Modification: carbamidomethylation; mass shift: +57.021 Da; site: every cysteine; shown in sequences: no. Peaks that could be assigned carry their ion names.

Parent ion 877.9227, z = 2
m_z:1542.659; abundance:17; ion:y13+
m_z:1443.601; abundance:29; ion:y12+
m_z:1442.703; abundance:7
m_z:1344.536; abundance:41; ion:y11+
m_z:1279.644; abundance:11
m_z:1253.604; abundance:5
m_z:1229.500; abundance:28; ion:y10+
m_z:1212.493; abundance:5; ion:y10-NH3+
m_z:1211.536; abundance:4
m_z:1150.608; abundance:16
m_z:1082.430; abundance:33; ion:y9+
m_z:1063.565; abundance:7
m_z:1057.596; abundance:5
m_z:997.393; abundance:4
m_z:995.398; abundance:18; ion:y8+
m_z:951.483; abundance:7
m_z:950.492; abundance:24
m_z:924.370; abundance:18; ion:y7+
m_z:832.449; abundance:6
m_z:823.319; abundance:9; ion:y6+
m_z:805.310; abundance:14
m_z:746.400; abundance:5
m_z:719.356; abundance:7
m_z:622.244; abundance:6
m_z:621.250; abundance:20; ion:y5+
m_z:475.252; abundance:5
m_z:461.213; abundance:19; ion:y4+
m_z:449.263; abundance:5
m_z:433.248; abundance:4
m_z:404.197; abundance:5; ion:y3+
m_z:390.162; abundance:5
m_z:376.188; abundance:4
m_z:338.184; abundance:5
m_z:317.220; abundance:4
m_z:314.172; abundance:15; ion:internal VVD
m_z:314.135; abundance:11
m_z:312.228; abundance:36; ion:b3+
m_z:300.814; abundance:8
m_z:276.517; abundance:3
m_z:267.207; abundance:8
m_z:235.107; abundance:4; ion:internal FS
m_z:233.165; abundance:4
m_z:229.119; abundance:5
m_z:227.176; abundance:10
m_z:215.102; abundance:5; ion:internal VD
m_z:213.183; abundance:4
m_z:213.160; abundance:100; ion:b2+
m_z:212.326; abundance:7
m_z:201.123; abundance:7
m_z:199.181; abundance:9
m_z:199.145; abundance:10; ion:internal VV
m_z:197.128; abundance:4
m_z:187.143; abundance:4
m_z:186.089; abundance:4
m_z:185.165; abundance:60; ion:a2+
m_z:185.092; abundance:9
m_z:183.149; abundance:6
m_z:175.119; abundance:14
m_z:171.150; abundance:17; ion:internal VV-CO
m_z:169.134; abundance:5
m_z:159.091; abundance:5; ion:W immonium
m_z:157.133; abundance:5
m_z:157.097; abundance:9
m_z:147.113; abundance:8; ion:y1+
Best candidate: LVVVDFSATW[Oxidation]CGPCK
Est. probability: 90%
Elemental formula: C78H119N19O23S2
Theoretical neutral mass: 1753.8168 Da
Precursor error: +8.0 ppm
Matched intensity: 63%
Observed mass: 1753.831 Da

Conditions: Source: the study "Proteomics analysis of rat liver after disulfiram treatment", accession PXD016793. The biological material was derived from Rattus norvegicus. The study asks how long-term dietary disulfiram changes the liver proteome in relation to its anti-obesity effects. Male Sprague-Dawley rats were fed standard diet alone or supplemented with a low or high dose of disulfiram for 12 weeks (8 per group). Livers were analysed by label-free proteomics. The protease used was trypsin. Mass spectrometer Q Exactive, fragmentation HCD.